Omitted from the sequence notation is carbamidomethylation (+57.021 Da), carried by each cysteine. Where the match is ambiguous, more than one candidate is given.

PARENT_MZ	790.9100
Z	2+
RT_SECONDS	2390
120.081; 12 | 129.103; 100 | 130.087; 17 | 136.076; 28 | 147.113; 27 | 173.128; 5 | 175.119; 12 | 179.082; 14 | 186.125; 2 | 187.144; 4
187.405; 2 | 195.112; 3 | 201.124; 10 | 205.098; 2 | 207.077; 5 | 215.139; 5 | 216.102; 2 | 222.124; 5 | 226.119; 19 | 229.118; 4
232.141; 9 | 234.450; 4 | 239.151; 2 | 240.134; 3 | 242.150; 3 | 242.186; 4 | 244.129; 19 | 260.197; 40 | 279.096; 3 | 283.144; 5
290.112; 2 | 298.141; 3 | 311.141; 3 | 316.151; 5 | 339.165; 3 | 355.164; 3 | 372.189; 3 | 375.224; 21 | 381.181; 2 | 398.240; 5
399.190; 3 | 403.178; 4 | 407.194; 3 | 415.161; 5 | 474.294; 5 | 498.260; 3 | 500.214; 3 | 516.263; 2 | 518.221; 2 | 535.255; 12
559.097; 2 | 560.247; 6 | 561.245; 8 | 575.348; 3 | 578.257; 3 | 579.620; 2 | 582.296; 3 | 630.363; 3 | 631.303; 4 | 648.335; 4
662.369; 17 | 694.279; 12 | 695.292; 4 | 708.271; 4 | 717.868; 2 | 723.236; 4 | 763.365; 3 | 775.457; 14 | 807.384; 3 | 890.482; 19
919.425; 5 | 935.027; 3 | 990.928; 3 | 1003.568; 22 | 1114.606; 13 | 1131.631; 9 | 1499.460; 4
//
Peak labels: 147.113 is y1 +K; 260.197 is y2 +L; 375.224 is y3 +D; 474.294 is y4 +V; 662.369 is y6 +ST; 775.457 is y7 +L; 890.482 is y8 +D; 1003.568 is y9 +I; 1131.631 is y10 +Q; 630.363 is y11++ +K; 207.077 is b1 +(carb)-Y; 578.257 is b4 +DKQ; 129.103 is y1-H2O; 130.087 is y1-NH3; 242.186 is y2-H2O; 1114.606 is y10-NH3; 560.247 is b4-H2O; 179.082 is a1; 173.128 is LS-CO internal; 201.124 is LS internal; 229.118 is ID internal; 242.150 is QI internal; 244.129 is DK internal; 298.141 is DLS-H2O internal; 316.151 is DLS internal; 372.189 is DKQ internal; 136.076 is Y immonium
Peptide call: (carb)-YDKQIDLSTVDLK
Estimated confidence: almost certain, 99%
Competing matches: none found
PTMs: carbamylation on the N-terminus
Elemental formula: C69H113N17O25
Monoisotopic mass: 1579.8094 Da
Precursor error: -2.5 ppm
Share of listed intensity explained: 65%
Bond coverage: 11 of 12
Protein match: Mesencephalic astrocyte-derived neurotrophic factor (MANF, P55145)
Protein positions: 121-133
Taxon: Homo sapiens
Observed mass: 1579.805 Da
Order not shown by the fragments: S8-T9

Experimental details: The sample was taken from Homo sapiens. Sample conditions: material: lung tissue; clinical group: lung squamous cell carcinoma tumor; method: label-free LC-MS/MS, Q Exactive, basic reversed-phase fractionation; fraction: bRPLC fraction 02. The enzyme used for digestion was trypsin. Fragment ions were generated by HCD.